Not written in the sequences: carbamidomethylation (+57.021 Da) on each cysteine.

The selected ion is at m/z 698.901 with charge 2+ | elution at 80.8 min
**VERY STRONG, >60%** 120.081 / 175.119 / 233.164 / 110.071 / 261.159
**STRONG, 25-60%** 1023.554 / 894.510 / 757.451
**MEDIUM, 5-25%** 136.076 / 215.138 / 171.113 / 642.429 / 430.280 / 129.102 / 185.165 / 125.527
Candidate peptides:
1. FLLEHDLVGVVR [confident]
PTMs: none
Elemental formula: C65H105N17O17
Monoisotopic mass: 1395.7874 Da
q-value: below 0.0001
Stretches of unproven order: F1-L2, L7-V8, G9-V11
Interpreted peaks: y1 = 175.12; y4 = 430.28; y6 = 642.43; y7 = 757.45; y8 = 894.51; y9 = 1023.55; b2 = 261.16; a2 = 233.16; immonium H = 110.07; immonium F = 120.08

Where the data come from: The biological source of the sample is Microbacterium sp. LEw-1055. Conditions of this sample: strain: Viu22. Protein digestion was performed with trypsin. Which instrument? Q Exactive HF.